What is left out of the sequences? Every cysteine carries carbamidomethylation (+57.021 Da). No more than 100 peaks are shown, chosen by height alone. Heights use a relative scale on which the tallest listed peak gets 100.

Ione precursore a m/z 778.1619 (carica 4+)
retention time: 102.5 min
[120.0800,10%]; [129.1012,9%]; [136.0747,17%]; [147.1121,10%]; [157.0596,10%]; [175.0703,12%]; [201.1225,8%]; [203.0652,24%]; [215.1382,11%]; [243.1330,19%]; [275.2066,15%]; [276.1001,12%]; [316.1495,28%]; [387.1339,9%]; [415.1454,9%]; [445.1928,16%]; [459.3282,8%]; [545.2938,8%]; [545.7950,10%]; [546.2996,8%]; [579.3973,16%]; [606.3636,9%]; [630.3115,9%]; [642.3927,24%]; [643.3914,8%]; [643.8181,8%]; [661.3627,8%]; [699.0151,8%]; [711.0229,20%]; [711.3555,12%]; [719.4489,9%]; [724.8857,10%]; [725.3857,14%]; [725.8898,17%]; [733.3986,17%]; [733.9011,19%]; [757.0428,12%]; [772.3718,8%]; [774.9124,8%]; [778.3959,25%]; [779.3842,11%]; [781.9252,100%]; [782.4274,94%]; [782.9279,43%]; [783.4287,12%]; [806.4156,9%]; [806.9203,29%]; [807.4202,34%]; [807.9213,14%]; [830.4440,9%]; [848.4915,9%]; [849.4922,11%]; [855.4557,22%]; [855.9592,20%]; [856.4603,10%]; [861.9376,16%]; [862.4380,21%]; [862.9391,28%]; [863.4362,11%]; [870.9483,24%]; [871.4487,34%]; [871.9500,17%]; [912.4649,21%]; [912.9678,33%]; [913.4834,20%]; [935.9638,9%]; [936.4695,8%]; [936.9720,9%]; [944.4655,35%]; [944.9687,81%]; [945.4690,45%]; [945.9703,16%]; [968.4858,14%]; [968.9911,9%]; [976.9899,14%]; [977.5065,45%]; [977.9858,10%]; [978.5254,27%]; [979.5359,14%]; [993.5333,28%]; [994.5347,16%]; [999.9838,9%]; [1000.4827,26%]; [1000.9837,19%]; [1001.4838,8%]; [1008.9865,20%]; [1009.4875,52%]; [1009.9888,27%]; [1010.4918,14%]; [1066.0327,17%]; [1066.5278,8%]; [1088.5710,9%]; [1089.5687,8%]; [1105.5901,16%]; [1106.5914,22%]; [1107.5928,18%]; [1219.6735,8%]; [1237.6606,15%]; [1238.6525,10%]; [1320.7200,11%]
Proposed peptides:
* VRPLLPSDDPFYFPPAGYQHAVPGTVLR (probable, 90%)
Elemental formula: C147H217N37O38; Precursor error: -0.0 ppm; Matched intensity: 35%; Bond coverage: 9 of 27; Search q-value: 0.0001; Protein's organism: Mycobacterium tuberculosis
Labelled peaks: 120.08 b_2-NH3++; 136.07 immonium Y; 415.15 int(PSDD); 545.80 b_10++; 546.30 b_10++ iso1; 579.40 b_5; 642.39 y_6; 643.39 y_6 iso1; 724.89 y_14-NH3++; 725.39 y_14-NH3++ iso1; 725.89 y_14-NH3++ iso2; 733.40 y_14++; 733.90 y_14++ iso1; 781.93 y_15++; 782.43 y_15++ iso1; 782.93 y_15++ iso2; 783.43 y_15++ iso3; 855.46 y_16++; 855.96 y_16++ iso1; 856.46 y_16++ iso2; 862.44 b_15-H2O++; 862.94 b_15-NH3++; 863.44 b_15-NH3++ iso1; 871.45 b_15++; 871.95 b_15++ iso1; 993.53 b_9; 994.53 b_9 iso1; 1237.66 b_11
Probable co-eluting peptide: SDLEM(+15.99)QYETLQEELM(+15.99)ALKK [z=3] - 147.11 y_1; 203.07 b_2; 275.21 y_2; 316.15 b_3; 445.19 b_4; 459.33 y_4; 606.36 y_5; 719.45 y_6; 848.49 y_7; 1105.59 y_9

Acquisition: organism=Mycobacterium tuberculosis H37Rv. Enzyme: trypsin. Instrument = Orbitrap Eclipse.